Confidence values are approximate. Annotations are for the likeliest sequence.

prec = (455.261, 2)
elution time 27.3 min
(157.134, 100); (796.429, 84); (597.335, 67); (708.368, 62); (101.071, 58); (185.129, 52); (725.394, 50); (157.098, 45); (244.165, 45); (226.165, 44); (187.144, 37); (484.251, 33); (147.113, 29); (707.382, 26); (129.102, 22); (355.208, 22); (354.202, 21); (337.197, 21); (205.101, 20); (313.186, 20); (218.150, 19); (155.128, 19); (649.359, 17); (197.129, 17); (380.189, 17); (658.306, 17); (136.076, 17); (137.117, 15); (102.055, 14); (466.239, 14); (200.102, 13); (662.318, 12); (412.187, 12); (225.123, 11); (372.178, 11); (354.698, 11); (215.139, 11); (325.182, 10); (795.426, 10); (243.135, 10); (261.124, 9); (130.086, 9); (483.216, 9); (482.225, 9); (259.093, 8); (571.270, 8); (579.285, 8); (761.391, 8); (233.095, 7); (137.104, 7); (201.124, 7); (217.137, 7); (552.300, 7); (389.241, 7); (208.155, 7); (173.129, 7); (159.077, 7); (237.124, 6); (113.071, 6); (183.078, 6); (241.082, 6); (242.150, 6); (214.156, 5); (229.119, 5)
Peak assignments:
y1+ +K[Label:13C(6)15N(2)] 155.128
y2+ +A 226.165
y3+ +E 355.208
y4+ +E 484.251
y5+ +L 597.335
y6+ +Q 725.394
y7+ +A 796.429
b2+ +LA 185.129
b3+ +Q 313.186
y1-H2O+ 137.117
y2-H2O+ 208.155
y3-H2O+ 337.197
y4-H2O+ 466.239
y6-H2O+ 707.382
y6-NH3+ 708.368
a2+ 157.134
internal-AQ 200.102
internal-QL-CO 214.156
internal-LE-CO 215.139
internal-LE-H2O 225.123
internal-EE-H2O 241.082
internal-QL 242.150
internal-LE 243.135
internal-EE 259.093
internal-LEE 372.178
Imm-Q 101.071
Imm-E 102.055
Matches:
1) LAQLEEAK[Label:13C(6)15N(2)] (confident)
Modified residues: a heavy SILAC label on K8 | Formula: C33[13C]6H68N8[15N]2O14 | Explained intensity: 60% | Bond coverage: 7 of 7 | Species: Homo sapiens | Observed mass: 908.507 Da | Residues whose order the peaks leave open: none

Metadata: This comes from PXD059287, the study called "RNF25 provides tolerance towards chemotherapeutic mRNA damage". Sample: Homo sapiens. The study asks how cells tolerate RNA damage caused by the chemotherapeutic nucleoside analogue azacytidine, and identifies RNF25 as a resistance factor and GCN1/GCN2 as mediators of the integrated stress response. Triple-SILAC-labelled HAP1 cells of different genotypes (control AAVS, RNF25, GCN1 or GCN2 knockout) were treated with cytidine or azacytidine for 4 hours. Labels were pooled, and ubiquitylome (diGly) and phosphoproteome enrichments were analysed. Conditions of this sample: strain: HAP1; material: cells; dose: 5 µM; time: 4 hours; extract: diGly (ubiquitin remnant) peptide enrichment. Digestion enzyme: trypsin. Spectra were recorded on Q Exactive Plus using HCD fragmentation.